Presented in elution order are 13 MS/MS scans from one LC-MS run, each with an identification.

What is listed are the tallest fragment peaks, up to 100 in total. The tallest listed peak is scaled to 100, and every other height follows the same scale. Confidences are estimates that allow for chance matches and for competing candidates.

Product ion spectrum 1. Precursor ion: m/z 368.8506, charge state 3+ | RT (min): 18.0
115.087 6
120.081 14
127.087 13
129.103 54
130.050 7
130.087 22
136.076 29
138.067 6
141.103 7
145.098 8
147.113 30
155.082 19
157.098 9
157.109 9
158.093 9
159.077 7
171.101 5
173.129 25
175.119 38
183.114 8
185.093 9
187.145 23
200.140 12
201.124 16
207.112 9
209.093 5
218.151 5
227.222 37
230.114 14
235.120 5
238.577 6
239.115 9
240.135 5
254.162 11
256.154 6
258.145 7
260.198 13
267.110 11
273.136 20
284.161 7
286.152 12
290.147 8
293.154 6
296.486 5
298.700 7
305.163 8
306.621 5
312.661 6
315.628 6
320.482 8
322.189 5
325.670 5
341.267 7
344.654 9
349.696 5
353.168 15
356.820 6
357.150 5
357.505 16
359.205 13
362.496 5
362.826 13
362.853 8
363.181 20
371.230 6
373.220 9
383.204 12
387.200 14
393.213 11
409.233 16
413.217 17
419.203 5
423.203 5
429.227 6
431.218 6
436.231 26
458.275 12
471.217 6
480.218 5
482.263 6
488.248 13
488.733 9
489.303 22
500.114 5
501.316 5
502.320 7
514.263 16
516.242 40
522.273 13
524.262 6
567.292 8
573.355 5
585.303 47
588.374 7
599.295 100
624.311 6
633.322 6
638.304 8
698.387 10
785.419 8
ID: M(+15.99)TASLATHEK
P(correct): 99%
Fragment annotation: y1-H2O = 129.103; y1-NH3 = 130.087; y1 = 147.113; b2-CH4SO = 185.093; y3++ = 207.112; y2-H2O = 258.145; y5++ = 293.154; y6++ = 349.696; precursor-H2O+++ = 362.853; precursor-NH3+++ = 363.181; y7++ = 393.213; y3 = 413.217; y4 = 514.263; y5-H2O = 567.292; y5 = 585.303; y6 = 698.387; y7 = 785.419
Apparently also in the isolation window: RETEVTQLK, charge 3, m/z 368.54; its peaks: y2 = 260.198; b2 = 286.152; b3 = 387.200; y4 = 489.303; b4 = 516.242; y5 = 588.374

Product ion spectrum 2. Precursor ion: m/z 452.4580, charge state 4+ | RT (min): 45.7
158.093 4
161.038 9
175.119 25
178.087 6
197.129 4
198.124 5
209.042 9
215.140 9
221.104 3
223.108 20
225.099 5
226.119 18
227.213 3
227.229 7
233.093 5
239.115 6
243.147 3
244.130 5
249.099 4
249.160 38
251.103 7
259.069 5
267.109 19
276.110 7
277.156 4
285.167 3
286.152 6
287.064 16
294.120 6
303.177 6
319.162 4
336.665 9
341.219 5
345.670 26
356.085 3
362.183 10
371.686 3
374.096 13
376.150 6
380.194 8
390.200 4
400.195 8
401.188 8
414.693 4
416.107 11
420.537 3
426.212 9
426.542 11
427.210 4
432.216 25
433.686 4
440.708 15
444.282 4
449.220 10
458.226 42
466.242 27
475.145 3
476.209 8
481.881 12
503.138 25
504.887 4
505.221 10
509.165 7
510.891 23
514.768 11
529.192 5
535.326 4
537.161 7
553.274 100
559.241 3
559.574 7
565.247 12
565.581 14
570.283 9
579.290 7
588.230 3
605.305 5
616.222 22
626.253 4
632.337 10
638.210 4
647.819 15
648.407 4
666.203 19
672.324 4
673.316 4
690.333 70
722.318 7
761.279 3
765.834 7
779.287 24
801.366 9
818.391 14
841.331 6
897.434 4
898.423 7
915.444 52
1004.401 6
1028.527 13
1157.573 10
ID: LYSC[+45.9877]HELPQHSYQR
P(correct): 90%
Fragment annotation: y1-NH3 = 158.093; y1 = 175.119; int PQ-CO = 198.124; int YS-CO = 223.108; int HS = 225.099; int PQ = 226.119; int YS-H2O = 233.093; int HE-CO = 239.115; int HE-H2O = 249.099; a2 = 249.160; int YS = 251.103; int C[+45.9877]H-CO = 259.069; int HE = 267.109; b2 = 277.156; y2-H2O = 285.167; y2-NH3 = 286.152; int C[+45.9877]H = 287.064; y2 = 303.177; y5-H2O++ = 336.665; y5++ = 345.670; int SC[+45.9877]H-H2O = 356.085; int HEL-H2O = 362.183; int SC[+45.9877]H = 374.096; int HEL = 380.194; y6-NH3++ = 401.188; int C[+45.9877]HE = 416.107; y10+++ = 432.216; y7++ = 458.226; y3 = 466.242; y11+++ = 481.881; int SC[+45.9877]HE = 503.138; y12+++ = 510.891; y8++ = 514.768; int C[+45.9877]HEL = 529.192; int YSC[+45.9877]H = 537.161; y4 = 553.274; b9++ = 559.241; y13+++ = 565.247; y13+++ 13C = 565.581; y9-H2O++ = 570.283; y9++ = 579.290; y10++ = 647.819; y5-H2O = 672.324; y5 = 690.333; y11++ = 722.318; b6-H2O = 761.279; y12++ = 765.834; b6 = 779.287; y6-NH3 = 801.366; y6 = 818.391; y7-H2O = 897.434; y7-NH3 = 898.423; y7 = 915.444; y8 = 1028.527; y9 = 1157.573

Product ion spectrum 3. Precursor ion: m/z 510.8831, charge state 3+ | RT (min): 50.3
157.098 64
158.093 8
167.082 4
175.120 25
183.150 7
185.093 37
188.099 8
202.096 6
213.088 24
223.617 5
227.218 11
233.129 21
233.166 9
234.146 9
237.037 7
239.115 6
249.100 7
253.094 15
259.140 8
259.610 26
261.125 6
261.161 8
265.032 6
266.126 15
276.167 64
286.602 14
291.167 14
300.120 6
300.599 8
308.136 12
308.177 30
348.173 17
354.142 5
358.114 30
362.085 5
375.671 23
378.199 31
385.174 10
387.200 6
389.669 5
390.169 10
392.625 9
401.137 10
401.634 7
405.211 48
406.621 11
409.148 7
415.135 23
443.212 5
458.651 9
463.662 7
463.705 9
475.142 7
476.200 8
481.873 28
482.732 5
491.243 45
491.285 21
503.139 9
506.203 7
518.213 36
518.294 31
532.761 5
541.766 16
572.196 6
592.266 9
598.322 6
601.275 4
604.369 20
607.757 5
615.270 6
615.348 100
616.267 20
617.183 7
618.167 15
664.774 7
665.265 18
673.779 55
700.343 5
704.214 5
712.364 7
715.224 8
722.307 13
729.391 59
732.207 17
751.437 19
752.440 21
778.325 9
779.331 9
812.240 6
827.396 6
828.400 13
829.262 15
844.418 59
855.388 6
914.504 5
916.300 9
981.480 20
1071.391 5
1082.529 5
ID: SPDC[+45.9877]THDNPLETR
P(correct): 90%
Fragment annotation: a2 = 157.098; y1-NH3 = 158.093; b2-H2O = 167.082; y1 = 175.120; b2 = 185.093; int PD = 213.088; int DC[+45.9877]-CO = 237.037; int TH = 239.115; int HD = 253.094; y2-NH3 = 259.140; int DC[+45.9877] = 265.032; y2 = 276.167; b3 = 300.120; y5++ = 308.177; int THD = 354.142; int PDC[+45.9877] = 362.085; y3-H2O = 387.200; b7-H2O++ = 392.625; b7++ = 401.634; y3 = 405.211; b8++ = 458.651; y12+++ = 481.873; y8-NH3++ = 482.732; y8++ = 491.243; int DC[+45.9877]TH = 503.139; y4 = 518.294; y9-H2O++ = 532.761; y9++ = 541.766; y5-NH3 = 598.322; y10-NH3++ = 607.757; y5 = 615.348; y10++ = 616.267; y11-H2O++ = 664.774; y11-NH3++ = 665.265; y11++ = 673.779; y6-NH3 = 712.364; int PDC[+45.9877]THD = 715.224; y12++ = 722.307; y6 = 729.391; y7-NH3 = 827.396; y7 = 844.418; b8 = 916.300; y8 = 981.480; y9 = 1082.529

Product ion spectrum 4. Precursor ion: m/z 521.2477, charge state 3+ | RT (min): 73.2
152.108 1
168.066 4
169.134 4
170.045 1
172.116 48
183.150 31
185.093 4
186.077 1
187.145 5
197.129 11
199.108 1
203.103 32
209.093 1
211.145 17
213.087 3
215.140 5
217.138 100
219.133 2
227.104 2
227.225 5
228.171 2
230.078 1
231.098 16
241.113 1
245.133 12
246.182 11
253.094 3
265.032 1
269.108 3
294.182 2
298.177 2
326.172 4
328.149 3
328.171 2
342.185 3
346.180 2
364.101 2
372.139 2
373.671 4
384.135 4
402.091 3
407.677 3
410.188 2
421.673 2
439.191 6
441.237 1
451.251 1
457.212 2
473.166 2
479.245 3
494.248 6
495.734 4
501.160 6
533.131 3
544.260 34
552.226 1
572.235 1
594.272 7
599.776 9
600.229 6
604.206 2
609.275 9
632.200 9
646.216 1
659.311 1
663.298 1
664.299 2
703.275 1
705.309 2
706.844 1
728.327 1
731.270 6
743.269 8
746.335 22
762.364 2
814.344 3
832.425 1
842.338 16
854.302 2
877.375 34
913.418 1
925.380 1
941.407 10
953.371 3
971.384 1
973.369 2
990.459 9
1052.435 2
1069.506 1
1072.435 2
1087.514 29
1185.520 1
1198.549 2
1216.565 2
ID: MLTEPIMHDC[+45.9877]VVK
P(correct): 90%
Fragment annotation: int PI-CO = 183.150; int LT-CO = 187.145; int LT-H2O = 197.129; int EP-CO = 199.108; int TE-CO = 203.103; int EP-H2O = 209.093; int PI = 211.145; int TE-H2O = 213.087; int LT = 215.140; a2 = 217.138; int EP = 227.104; y2-H2O = 228.171; int TE = 231.098; int MH-CO = 241.113; b2 = 245.133; y2 = 246.182; int HD = 253.094; int DC[+45.9877] = 265.032; int MH = 269.108; int TEP = 328.149; b3-H2O = 328.171; int PIM = 342.185; b3 = 346.180; int DC[+45.9877]V = 364.101; y6++ = 373.671; int MHD = 384.135; int HDC[+45.9877] = 402.091; y7++ = 439.191; int LTEP = 441.237; b4-H2O = 457.212; int PIMH = 479.245; y4 = 494.248; y8++ = 495.734; int HDC[+45.9877]V = 501.160; int MHDC[+45.9877] = 533.131; y9++ = 544.260; int PIMHD = 594.272; y10-H2O++ = 599.776; y5 = 609.275; y11++ = 659.311; y12-H2O++ = 706.844; y6-H2O = 728.327; int PIMHDC[+45.9877] = 743.269; y6 = 746.335; y7 = 877.375; y8 = 990.459; y9-H2O = 1069.506; y9 = 1087.514; y10-H2O = 1198.549; y10 = 1216.565

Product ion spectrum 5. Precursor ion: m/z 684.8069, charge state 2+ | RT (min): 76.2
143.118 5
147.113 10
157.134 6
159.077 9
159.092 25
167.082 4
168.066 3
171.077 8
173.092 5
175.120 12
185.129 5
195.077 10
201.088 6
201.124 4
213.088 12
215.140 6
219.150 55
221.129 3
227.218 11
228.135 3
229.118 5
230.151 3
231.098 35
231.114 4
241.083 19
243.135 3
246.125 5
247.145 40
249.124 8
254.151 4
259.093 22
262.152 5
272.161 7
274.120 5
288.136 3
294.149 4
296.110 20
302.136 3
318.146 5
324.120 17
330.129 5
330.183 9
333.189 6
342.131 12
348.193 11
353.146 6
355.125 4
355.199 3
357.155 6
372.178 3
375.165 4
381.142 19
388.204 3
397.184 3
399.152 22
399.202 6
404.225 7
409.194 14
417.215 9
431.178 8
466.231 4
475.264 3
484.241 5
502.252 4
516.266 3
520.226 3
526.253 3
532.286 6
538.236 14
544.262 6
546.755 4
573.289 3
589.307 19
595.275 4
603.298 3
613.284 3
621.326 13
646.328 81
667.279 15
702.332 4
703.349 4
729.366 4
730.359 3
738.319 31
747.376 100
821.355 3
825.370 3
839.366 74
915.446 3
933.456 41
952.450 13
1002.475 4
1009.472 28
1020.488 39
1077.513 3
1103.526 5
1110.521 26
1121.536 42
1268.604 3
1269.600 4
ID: EETGLTAEELC[+45.9877]K
P(correct): 90%
Fragment annotation: y1 = 147.113; a2 = 231.098; b2-H2O = 241.083; int TGL-H2O = 254.151; b2 = 259.093; int TGL = 272.161; y2 = 296.110; int TAE = 302.136; int AEE = 330.129; b3-H2O = 342.131; int EEL = 372.178; b4-H2O = 399.152; y3 = 409.194; int TAEE = 431.178; y4-H2O = 520.226; y4 = 538.236; y10-H2O++ = 546.755; b6-H2O = 613.284; y5 = 667.279; b7 = 702.332; y6 = 738.319; y7-H2O = 821.355; y7 = 839.366; y8 = 952.450; y9 = 1009.472; y10 = 1110.521
Apparently also in the isolation window: VFTSWTGGGAAASR, charge 2, m/z 684.34; its peaks: y1 = 175.120; b2 = 247.145; y2 = 262.152; y3 = 333.189; b3 = 348.193; y4 = 404.225; y5 = 475.264; y6 = 532.286; y7 = 589.307; y8 = 646.328; y9 = 747.376; y10 = 933.456; y11 = 1020.488; y12 = 1121.536; y13 = 1268.604

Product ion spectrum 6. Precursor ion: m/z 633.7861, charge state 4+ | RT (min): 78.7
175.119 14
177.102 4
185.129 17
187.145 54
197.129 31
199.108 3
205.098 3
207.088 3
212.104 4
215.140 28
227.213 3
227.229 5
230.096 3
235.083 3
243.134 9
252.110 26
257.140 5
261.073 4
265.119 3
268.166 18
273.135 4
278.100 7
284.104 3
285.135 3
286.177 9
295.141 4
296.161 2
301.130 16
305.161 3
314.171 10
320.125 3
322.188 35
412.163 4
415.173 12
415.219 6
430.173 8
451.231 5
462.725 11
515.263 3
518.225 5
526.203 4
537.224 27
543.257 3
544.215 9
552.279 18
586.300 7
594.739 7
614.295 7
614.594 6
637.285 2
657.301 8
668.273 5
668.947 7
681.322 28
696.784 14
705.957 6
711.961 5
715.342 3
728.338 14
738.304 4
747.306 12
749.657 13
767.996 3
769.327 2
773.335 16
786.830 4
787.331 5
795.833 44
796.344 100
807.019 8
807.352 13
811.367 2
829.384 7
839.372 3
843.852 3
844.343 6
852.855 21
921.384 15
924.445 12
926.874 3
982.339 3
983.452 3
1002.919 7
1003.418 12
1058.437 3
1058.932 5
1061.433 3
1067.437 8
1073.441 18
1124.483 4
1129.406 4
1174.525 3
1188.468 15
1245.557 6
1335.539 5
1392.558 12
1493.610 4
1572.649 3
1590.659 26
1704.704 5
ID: LTALEYHNPTGFDC[+45.9877]KDETEFR
P(correct): 90%
Fragment annotation: y1 = 175.119; int GF-CO = 177.102; int AL = 185.129; a2 = 187.145; b2-H2O = 197.129; int PT = 199.108; int GF = 205.098; int NP = 212.104; b2 = 215.140; int LE = 243.134; int HN = 252.110; b3-H2O = 268.166; int YH-CO = 273.135; int C[+45.9877]K = 278.100; b3 = 286.177; int ALE-H2O = 296.161; int YH = 301.130; y2-NH3 = 305.161; int ALE = 314.171; int GFD = 320.125; y2 = 322.188; int EYH-H2O = 412.163; int YHN = 415.173; int TALE = 415.219; int EYH = 430.173; y3 = 451.231; y7++ = 462.725; int PTGFD = 518.225; y8++ = 537.224; int LEYH = 543.257; int EYHN = 544.215; y4 = 552.279; y9++ = 594.739; y15+++ = 614.594; y10++ = 668.273; y16+++ = 668.947; y5 = 681.322; y11++ = 696.784; y17+++ = 711.961; y12-H2O++ = 738.304; y12++ = 747.306; y18+++ = 749.657; y19+++ = 773.335; y13-H2O++ = 786.830; y13-H2O++ 13C = 787.331; y13++ = 795.833; y6 = 796.344; y20+++ = 807.019; y20+++ 13C = 807.352; y14-H2O++ = 843.852; y14-NH3++ = 844.343; y14++ = 852.855; y15++ = 921.384; y7 = 924.445; y16++ = 1002.919; y16++ 13C = 1003.418; y17-H2O++ = 1058.437; y17-NH3++ = 1058.932; y17++ = 1067.437; y8 = 1073.441; y9 = 1188.468; y10 = 1335.539; y11 = 1392.558; y12 = 1493.610; y13-H2O = 1572.649; y13 = 1590.659; y14 = 1704.704

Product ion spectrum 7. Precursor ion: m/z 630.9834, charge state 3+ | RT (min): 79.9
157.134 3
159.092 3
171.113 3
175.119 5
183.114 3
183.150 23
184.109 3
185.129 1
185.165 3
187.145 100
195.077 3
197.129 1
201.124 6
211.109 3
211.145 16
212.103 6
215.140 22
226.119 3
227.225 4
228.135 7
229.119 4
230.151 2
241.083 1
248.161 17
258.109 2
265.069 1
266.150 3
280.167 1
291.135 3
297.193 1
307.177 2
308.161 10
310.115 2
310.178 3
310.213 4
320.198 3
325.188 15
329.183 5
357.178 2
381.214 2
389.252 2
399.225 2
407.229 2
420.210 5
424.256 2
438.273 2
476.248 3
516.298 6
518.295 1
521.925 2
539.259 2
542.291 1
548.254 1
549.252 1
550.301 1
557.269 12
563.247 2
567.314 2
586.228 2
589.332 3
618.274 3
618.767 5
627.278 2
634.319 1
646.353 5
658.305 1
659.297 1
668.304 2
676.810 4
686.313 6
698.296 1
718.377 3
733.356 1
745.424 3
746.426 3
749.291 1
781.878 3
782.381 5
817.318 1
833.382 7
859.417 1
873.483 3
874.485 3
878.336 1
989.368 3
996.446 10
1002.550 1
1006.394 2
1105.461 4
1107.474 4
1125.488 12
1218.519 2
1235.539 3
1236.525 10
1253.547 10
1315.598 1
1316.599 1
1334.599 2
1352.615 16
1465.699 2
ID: TINPIVQEYFEHGDTK
P(correct): 99%
Fragment annotation: int PI-CO = 183.150; int NP-CO = 184.109; a2 = 187.145; b2-H2O = 197.129; int PI = 211.145; int NP = 212.103; b2 = 215.140; int IN = 228.135; y2-H2O = 230.151; y2 = 248.161; int QE = 258.109; int HGD = 310.115; int PIV = 310.213; int INP = 325.188; b3 = 329.183; int VQE = 357.178; y4 = 420.210; int NPIV = 424.256; int INPI = 438.273; y5-H2O = 539.259; y5 = 557.269; y9++ = 563.247; int PIVQE = 567.314; y10-H2O++ = 618.274; y10-NH3++ = 618.767; y10++ = 627.278; y6-H2O = 668.304; y11++ = 676.810; y6 = 686.313; y12++ = 733.356; y13++ = 781.878; y13++ 13C = 782.381; y7 = 833.382; y8 = 996.446; y9-H2O = 1107.474; y9 = 1125.488; y10-H2O = 1235.539; y10-NH3 = 1236.525; y10 = 1253.547; y11-H2O = 1334.599; y11 = 1352.615; y12 = 1465.699

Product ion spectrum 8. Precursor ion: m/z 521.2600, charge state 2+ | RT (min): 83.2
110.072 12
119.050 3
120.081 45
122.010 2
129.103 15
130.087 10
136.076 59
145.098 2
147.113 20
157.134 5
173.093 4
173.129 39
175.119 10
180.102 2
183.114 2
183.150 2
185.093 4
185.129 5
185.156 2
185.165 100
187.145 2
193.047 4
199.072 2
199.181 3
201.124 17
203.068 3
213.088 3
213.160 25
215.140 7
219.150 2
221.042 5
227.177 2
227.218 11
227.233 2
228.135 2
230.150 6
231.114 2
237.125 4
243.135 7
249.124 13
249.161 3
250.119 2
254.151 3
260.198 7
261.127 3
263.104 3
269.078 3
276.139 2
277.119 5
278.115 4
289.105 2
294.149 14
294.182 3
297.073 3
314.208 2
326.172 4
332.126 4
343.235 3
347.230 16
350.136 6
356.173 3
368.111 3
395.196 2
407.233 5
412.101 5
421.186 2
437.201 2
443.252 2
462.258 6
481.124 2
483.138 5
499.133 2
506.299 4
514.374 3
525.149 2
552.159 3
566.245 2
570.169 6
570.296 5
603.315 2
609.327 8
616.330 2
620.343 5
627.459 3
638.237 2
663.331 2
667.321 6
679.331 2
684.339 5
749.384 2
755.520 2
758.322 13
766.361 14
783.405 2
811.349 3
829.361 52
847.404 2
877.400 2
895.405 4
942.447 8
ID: VIAC[+45.9877]FDSLK
P(correct): 90%
Fragment annotation: immonium F = 120.081; y1-H2O = 129.103; y1-NH3 = 130.087; y1 = 147.113; int IA-CO = 157.134; int SL-CO = 173.129; int SL-H2O = 183.114; int IA = 185.129; a2 = 185.165; int AC[+45.9877]-CO = 193.047; int SL = 201.124; int DS = 203.068; b2 = 213.160; int AC[+45.9877] = 221.042; y2 = 260.198; int FD = 263.104; int C[+45.9877]F-CO = 269.078; int C[+45.9877]F = 297.073; int FDS-H2O = 332.126; y3 = 347.230; int FDS = 350.136; int AC[+45.9877]F = 368.111; int C[+45.9877]FD = 412.101; y4 = 462.258; int AC[+45.9877]FD = 483.138; int C[+45.9877]FDS = 499.133; y5 = 609.327; y6 = 758.322; y7-H2O = 811.349; y7 = 829.361; b8-H2O = 877.400; b8 = 895.405; y8 = 942.447

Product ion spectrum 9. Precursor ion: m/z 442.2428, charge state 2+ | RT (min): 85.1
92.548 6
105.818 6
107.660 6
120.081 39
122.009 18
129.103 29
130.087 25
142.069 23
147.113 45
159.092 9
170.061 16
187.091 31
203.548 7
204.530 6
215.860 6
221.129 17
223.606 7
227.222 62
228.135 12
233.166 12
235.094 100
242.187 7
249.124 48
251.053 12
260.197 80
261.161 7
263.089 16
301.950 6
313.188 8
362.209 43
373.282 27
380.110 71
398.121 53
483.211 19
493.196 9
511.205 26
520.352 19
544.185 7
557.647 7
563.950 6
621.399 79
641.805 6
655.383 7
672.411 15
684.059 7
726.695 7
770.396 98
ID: LC[+45.9877]TFILK
P(correct): 90%
Fragment annotation: immonium F = 120.081; y1-H2O = 129.103; y1-NH3 = 130.087; y1 = 147.113; int TF-CO = 221.129; int FI-CO = 233.166; a2 = 235.094; y2-H2O = 242.187; int TF = 249.124; int C[+45.9877]T = 251.053; y2 = 260.197; int FI = 261.161; b2 = 263.089; int TFI = 362.209; y3 = 373.282; int C[+45.9877]TF-H2O = 380.110; int C[+45.9877]TF = 398.121; a4 = 483.211; b4-H2O = 493.196; b4 = 511.205; y4 = 520.352; y5 = 621.399; y6 = 770.396

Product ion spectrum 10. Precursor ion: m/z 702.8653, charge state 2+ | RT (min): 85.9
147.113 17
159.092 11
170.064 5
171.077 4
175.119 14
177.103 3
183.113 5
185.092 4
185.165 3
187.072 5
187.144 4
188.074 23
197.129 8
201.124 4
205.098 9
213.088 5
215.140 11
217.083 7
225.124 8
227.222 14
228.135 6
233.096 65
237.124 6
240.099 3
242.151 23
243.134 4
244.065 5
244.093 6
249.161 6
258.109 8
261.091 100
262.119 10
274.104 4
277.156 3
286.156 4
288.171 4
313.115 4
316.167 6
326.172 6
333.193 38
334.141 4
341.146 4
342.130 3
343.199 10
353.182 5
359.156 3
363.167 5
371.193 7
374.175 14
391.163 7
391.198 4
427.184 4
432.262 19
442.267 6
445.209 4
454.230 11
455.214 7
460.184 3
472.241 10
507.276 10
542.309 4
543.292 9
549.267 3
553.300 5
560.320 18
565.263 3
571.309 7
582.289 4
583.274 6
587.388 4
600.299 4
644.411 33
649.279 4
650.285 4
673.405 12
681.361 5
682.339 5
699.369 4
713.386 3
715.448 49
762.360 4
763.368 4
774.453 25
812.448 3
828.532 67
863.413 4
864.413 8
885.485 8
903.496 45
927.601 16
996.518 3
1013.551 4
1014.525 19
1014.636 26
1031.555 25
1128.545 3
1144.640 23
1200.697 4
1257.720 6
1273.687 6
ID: MELQETIQVWK
P(correct): 99%
Fragment annotation: y1 = 147.113; immonium W = 159.092; int TI-CO = 187.144; int TI-H2O = 197.129; int TI = 215.140; int EL-H2O = 225.124; int QV = 228.135; a2 = 233.096; int QE-H2O = 240.099; int LQ = 242.151; int EL = 243.134; int QE = 258.109; b2 = 261.091; int VW = 286.156; y2-NH3 = 316.167; y2 = 333.193; int QET-H2O = 341.146; int TIQ = 343.199; int ELQ-H2O = 353.182; int QET = 359.156; int ELQ = 371.193; b3 = 374.175; y3 = 432.262; int TIQV = 442.267; int LQET = 472.241; y8-H2O++ = 507.276; y4-H2O = 542.309; y4-NH3 = 543.292; y4 = 560.320; y5 = 673.405; y6 = 774.453; y7-H2O = 885.485; y7 = 903.496; y8-H2O = 1013.551; y8-NH3 = 1014.525; y8 = 1031.555; y9 = 1144.640; y10 = 1273.687

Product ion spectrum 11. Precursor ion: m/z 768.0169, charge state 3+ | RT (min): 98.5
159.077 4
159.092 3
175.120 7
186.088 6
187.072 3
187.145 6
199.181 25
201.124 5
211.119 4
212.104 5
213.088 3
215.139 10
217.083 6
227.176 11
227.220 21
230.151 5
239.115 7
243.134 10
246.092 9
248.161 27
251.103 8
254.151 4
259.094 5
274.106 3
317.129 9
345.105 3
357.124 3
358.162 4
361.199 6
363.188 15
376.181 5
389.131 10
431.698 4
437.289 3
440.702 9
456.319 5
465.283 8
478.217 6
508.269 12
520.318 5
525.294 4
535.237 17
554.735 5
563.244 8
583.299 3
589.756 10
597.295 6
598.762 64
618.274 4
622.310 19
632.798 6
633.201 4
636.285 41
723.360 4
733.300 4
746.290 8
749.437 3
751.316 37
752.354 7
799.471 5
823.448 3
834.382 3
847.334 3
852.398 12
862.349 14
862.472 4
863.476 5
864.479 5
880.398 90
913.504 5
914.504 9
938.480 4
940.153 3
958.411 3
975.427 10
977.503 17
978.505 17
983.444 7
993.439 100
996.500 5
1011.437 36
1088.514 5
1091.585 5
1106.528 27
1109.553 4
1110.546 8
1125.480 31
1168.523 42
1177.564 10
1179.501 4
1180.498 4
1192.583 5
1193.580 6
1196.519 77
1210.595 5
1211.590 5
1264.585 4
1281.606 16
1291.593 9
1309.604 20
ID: RGFFNEEMNAILEDTGDDTK
P(correct): 99%
Fragment annotation: int TG = 159.077; int NA = 186.088; int IL-CO = 199.181; int LE-CO = 215.139; int DT = 217.083; int IL = 227.176; y2-H2O = 230.151; int LE = 243.134; int MN = 246.092; y2 = 248.161; int EE = 259.094; int DTG = 274.106; int MNA = 317.129; int LED = 358.162; b3 = 361.199; y3 = 363.188; b6++ = 376.181; int DTGD = 389.131; b7-H2O++ = 431.698; b7++ = 440.702; y4 = 478.217; b4 = 508.269; y5 = 535.237; b9-NH3++ = 554.735; b9++ = 563.244; b10-H2O++ = 589.756; b10++ = 598.762; y6-H2O = 618.274; b5 = 622.310; y6 = 636.285; y7-H2O = 733.300; y7 = 751.316; a7 = 852.398; y8-H2O = 862.349; b7 = 880.398; y9-H2O = 975.427; a8 = 983.444; y9 = 993.439; b8 = 1011.437; y10-H2O = 1088.514; y10 = 1106.528; b9 = 1125.480; a10 = 1168.523; y11 = 1177.564; b10-NH3 = 1179.501; b10-NH3 13C = 1180.498; b10 = 1196.519; a11 = 1281.606; y12 = 1291.593; b11 = 1309.604

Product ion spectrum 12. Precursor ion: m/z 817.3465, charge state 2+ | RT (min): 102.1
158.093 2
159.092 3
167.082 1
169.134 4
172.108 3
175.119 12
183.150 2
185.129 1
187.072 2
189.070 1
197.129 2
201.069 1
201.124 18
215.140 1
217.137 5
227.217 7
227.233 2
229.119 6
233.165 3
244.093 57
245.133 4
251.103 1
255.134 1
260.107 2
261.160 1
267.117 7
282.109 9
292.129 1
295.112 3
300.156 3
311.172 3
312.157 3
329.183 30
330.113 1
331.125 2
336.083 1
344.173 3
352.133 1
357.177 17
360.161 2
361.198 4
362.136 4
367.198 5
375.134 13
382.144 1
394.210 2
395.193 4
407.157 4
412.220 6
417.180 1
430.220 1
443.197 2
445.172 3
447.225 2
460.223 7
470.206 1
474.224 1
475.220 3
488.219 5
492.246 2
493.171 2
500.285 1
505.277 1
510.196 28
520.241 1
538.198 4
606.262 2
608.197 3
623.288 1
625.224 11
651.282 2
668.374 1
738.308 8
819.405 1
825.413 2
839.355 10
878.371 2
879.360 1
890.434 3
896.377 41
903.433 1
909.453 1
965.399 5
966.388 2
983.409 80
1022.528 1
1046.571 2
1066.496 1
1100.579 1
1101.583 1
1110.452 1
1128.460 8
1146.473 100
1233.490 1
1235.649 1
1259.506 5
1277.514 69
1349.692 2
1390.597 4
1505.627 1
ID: GADIMYSGTIDC[+45.9877]WR
P(correct): 90%
Fragment annotation: y1-NH3 = 158.093; immonium W = 159.092; y1 = 175.119; int AD = 187.072; int TI-H2O = 197.129; int DI-CO = 201.124; int TI = 215.140; int IM-CO = 217.137; int DI = 229.119; b3 = 244.093; int IM = 245.133; int YS = 251.103; int MY-CO = 267.117; int MY = 295.112; int ADI = 300.156; a4 = 329.183; int C[+45.9877]W = 336.083; y2-NH3 = 344.173; b4 = 357.177; int DIM = 360.161; y2 = 361.198; int MYS = 382.144; a5 = 460.223; b5-H2O = 470.206; b5 = 488.219; y3-NH3 = 493.171; y3 = 510.196; y4-NH3 = 608.197; a6 = 623.288; y4 = 625.224; b6 = 651.282; b7 = 738.308; y6 = 839.355; b9-H2O = 878.371; b9 = 896.377; y8-H2O = 965.399; y8-NH3 = 966.388; y8 = 983.409; y9-H2O = 1128.460; y9 = 1146.473; y10-H2O = 1259.506; y10 = 1277.514; y11 = 1390.597; y12 = 1505.627

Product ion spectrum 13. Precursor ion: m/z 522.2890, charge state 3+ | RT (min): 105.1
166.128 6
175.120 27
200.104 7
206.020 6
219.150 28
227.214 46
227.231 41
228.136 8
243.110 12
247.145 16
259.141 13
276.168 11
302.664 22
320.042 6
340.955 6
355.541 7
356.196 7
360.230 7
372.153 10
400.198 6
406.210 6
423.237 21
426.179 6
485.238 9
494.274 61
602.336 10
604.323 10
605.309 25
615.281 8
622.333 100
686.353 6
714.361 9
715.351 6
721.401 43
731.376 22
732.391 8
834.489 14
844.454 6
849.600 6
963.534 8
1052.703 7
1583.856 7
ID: VFLNQELVQAFTR
P(correct): 99%
Fragment annotation: y1 = 175.120; int QA = 200.104; a2 = 219.150; int LN = 228.136; int NQ = 243.110; b2 = 247.145; y2-NH3 = 259.141; y2 = 276.168; y5-H2O++ = 302.664; int LNQ = 356.196; b3 = 360.230; int NQE = 372.153; y3-NH3 = 406.210; y3 = 423.237; int LNQE = 485.238; y4 = 494.274; b5 = 602.336; y5-H2O = 604.323; y5-NH3 = 605.309; y5 = 622.333; y6 = 721.401; b6 = 731.376; y7 = 834.489; b7 = 844.454; y8 = 963.534

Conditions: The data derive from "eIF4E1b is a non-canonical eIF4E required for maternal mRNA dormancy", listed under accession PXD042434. This sample is of Danio rerio origin. The study asks how the germline-specific cap-binding protein eIF4E1b stores and represses maternal mRNAs in zebrafish. Interaction partners were identified by anti-GFP immunoprecipitation with mass spectrometry from oocytes and embryos expressing GFP-tagged eIF4E1b or eIF4E1c, with wild-type lysates as bead controls. TMT proteomics of embryo stages and proteomics of mutant gonads were also performed. The proteins were cleaved with trypsin. Fragmented by HCD.